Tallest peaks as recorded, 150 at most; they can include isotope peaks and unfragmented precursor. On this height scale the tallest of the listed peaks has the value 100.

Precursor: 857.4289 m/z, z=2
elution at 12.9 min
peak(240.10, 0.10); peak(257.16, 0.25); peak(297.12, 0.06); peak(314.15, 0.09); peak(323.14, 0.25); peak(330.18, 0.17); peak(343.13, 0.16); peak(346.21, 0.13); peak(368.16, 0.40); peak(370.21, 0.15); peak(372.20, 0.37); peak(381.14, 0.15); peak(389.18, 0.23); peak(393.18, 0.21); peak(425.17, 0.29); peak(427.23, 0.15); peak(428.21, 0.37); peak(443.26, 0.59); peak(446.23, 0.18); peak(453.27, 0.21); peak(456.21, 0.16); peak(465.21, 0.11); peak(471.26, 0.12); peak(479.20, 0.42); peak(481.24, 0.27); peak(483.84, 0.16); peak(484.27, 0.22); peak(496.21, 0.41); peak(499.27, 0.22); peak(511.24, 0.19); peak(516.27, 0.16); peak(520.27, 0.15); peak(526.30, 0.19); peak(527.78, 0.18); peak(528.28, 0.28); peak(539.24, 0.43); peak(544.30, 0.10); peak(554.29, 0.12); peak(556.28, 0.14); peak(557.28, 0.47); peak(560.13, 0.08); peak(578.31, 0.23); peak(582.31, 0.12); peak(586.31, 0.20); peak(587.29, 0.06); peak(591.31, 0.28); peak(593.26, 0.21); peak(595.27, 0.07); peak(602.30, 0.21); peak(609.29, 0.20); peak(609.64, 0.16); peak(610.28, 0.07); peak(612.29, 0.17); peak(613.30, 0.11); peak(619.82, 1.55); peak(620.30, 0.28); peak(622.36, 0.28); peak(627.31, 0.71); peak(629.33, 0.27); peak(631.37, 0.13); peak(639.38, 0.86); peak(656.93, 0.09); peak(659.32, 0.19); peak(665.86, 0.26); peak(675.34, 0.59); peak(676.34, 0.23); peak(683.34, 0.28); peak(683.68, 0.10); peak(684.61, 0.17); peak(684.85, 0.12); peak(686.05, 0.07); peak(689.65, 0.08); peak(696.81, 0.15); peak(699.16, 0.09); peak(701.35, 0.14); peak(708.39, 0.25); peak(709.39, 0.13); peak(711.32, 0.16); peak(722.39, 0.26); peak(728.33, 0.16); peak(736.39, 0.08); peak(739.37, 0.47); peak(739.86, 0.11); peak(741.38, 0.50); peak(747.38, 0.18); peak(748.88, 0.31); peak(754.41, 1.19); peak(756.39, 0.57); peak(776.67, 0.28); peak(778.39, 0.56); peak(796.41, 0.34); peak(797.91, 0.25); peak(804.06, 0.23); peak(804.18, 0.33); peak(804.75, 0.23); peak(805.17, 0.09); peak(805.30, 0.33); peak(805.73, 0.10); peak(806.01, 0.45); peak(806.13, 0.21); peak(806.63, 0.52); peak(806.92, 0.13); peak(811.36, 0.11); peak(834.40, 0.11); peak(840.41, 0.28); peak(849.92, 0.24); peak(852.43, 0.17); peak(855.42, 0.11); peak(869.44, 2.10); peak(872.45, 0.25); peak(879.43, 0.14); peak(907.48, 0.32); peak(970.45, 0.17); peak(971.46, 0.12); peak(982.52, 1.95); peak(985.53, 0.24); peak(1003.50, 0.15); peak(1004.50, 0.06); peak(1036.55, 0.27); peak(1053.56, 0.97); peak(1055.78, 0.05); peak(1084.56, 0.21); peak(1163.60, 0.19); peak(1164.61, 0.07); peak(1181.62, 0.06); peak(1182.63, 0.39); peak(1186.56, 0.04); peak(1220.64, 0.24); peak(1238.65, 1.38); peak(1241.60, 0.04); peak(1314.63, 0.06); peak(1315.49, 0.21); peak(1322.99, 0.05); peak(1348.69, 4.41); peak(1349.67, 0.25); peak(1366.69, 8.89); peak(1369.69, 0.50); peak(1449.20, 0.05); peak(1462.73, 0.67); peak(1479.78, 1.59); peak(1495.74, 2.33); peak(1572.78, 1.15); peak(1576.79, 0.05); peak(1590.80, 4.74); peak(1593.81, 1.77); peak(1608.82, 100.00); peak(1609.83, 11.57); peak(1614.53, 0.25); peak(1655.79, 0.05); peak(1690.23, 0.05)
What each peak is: no assignments
Candidates, best first: no peptide assigned

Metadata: Source species: Mus musculus. Experimental condition: extract: BONCAT-labelled protein enrichment (DBCO beads). The proteins were cleaved with trypsin. What were the spectra measured on? timsTOF Pro.